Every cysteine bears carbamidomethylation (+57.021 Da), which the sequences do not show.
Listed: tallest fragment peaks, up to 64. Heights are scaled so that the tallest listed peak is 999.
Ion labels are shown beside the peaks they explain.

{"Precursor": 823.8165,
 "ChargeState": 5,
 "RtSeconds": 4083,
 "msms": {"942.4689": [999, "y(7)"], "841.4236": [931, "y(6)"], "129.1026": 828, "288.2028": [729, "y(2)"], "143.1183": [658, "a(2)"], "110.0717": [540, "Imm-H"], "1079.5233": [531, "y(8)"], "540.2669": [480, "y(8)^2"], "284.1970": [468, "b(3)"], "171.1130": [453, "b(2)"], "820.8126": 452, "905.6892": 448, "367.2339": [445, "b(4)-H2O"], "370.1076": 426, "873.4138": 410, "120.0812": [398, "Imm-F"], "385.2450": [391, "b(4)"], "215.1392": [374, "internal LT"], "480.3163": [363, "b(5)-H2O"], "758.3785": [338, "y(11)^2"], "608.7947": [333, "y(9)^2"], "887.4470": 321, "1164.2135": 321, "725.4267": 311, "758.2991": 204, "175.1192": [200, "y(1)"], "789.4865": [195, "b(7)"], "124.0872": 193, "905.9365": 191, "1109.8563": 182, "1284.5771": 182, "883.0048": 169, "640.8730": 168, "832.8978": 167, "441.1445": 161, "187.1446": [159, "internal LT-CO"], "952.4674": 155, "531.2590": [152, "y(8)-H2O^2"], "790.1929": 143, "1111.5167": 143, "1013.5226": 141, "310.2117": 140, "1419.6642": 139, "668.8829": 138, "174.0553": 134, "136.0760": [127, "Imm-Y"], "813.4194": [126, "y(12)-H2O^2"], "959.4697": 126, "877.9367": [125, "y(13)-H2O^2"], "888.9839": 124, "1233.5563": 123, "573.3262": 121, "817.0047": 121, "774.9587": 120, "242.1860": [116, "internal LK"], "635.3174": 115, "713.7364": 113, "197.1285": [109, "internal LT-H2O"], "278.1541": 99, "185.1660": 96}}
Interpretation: GILTLKYLIEHGIVDNWDDM(ox)EKIWHHTFYNELR (prob. 0.85)
Modifications: oxidation on M20
Chemical formula: C190H280N48O53S
Theoretical neutral mass: 4114.0411 Da
Mass error: +1.2 ppm
Bonds covered: 11 of 32
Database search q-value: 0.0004
Protein: Actin-1 (ZEAMMB73_Zm00001d019396, A0A1R3QGB5)
Protein positions: 49-81
Species: Zea mays
Observed mass: 4114.046 Da
Order taken from the database: G1-I2, L5-Y7, L8-K22, I23-W24, F28-E31

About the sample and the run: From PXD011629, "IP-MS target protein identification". Monoclonal antibodies were used to immunoprecipitate their target proteins from cell culture extracts, maize or zebrafish tissue lysates. The specific bands, identified by comparison with a negative antibody control on SDS-PAGE and Western blot, were excised and analysed by LC-MS/MS to identify the antigen. Recorded for this sample: material: SDS-PAGE gel band of immunoprecipitate; treatment: immunoprecipitation with monoclonal antibody; extract: antibody pull-down, in-gel digest. Protein cleavage by trypsin. Tandem mass spectra were obtained by HCD.